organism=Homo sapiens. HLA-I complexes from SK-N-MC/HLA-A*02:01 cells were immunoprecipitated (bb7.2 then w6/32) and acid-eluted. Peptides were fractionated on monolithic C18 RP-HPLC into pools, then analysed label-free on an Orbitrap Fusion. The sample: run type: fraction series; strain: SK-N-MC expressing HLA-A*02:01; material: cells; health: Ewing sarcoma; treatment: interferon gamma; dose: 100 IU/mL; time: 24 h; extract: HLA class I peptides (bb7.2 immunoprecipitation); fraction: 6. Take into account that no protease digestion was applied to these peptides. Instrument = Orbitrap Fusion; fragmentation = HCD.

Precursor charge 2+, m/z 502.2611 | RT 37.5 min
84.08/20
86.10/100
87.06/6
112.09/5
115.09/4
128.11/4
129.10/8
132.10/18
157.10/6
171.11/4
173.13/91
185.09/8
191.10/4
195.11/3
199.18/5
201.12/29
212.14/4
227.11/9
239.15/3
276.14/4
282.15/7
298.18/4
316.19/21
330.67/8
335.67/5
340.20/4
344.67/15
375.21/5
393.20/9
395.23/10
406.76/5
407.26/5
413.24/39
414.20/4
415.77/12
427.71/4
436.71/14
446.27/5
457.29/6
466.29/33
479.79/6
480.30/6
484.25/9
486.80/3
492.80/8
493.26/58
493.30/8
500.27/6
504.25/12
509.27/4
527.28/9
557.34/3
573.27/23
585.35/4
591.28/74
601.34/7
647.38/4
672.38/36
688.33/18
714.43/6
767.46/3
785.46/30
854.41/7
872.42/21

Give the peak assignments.
y1 +L 132.10, y3 +PS 316.19, y4 +P 413.24, y5 +S 500.27, b2 +KM(ox) 276.14, b3 +V 375.21, b4 +E 504.25, b5 +S 591.28, b6 +P 688.33, b6++ 344.67, b7++ +P 393.20, b8 +S 872.42, b8++ 436.71, y2-H2O 201.12, y3-H2O 298.18, y4-H2O 395.23, b2-CH4SO 212.14, b5-CH4SO 527.28, b5-H2O 573.27, b6-H2O++ 335.67, b8-H2O 854.41, b8-H2O++ 427.71, prec-H2O++ 493.26, int(SP-CO) 157.10, int(SP) 185.09, int(PP) 195.11, int(SPP) 282.15, imm K-NH3 84.08, imm L/I 86.10

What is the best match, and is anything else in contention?
KM(ox)VESPPSL
How sure: very high

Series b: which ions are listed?
b2, b3, b4, b5, b6, b7 and b8.

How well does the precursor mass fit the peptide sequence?
Calc. m/z 502.2601, error +2.1 ppm.